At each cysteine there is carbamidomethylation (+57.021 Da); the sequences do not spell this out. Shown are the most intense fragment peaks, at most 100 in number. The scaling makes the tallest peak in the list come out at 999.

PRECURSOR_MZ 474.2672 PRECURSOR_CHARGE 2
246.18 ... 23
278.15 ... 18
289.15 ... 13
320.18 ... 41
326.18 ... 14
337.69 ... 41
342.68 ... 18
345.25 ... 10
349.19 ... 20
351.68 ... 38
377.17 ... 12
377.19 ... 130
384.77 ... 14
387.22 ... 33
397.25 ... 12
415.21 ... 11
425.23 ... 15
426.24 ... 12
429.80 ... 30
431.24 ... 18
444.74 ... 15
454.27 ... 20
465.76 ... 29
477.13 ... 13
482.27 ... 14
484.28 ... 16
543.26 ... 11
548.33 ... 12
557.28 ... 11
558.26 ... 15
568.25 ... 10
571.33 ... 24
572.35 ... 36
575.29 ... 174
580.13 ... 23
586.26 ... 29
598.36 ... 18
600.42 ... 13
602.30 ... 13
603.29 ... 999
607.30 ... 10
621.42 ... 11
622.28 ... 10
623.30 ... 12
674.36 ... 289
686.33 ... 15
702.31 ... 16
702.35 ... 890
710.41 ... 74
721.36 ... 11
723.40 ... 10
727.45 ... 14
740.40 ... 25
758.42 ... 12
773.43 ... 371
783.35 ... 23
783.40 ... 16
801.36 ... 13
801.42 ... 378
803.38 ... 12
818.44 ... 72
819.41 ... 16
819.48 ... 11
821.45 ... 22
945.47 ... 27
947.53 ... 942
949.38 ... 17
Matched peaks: 246.18 = y2, 342.68 = b6-H2O^2, 345.25 = y3, 351.68 = b6^2, 377.19 = b3, 465.76 = parent-NH3^2, 482.27 = int RPEV, 575.29 = a5, 586.26 = b5-NH3, 603.29 = b5, 674.36 = a6, 702.35 = b6, 710.41 = y6-NH3, 727.45 = y6, 773.43 = a7, 783.40 = b7-H2O, 801.42 = b7, 947.53 = parent
Proposed sequence: GYRPEVVK
Confidence in the match: probable
Modified residues: none | Backbone bonds with an ion: 5 of 7 | Protein: NfeD-like C-terminal domain-containing protein (Amuc_1624, B2UM00) | Protein positions: 162-169 | Protein's organism: Akkermansia muciniphila | Residues whose order the peaks leave open: G1-Y2, P4-E5

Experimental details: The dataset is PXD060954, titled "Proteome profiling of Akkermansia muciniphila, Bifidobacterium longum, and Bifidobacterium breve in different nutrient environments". Taxon: Akkermansia muciniphila ATCC BAA-835. Sample details: strain: ATCC BAA-835; treatment: monoculture; medium: BHI base medium; material: cell pellet; time: 24 h. Proteolysis was carried out with trypsin. The mass spectrometer was timsTOF Pro.